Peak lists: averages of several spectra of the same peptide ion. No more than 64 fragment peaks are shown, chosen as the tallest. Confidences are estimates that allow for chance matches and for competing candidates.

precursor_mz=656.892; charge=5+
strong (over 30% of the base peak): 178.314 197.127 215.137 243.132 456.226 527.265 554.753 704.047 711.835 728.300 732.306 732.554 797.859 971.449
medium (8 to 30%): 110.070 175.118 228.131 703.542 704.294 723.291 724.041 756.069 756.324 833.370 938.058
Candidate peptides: {"EILNTDSM(+15.99)HYHGSNAGN(+0.98)GGTVHSDEIASHGR": "90%"}
Formula: C133H202N44O52S | Share of listed intensity explained: 55% | Cleavages seen: 9 of 30 | Organism: Escherichia coli
Assigned peaks: 110.07 imm. H; 175.12 y1; 215.14 a2; 228.13 internal LN; 243.13 b2; 456.23 y4; 527.27 y5; 554.75 y10 2+; 711.84 y14 2+; 797.86 y16 2+; 833.37 y17 2+; 971.45 y9

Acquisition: The analysed material came from Escherichia coli. Fragmentation used: HCD.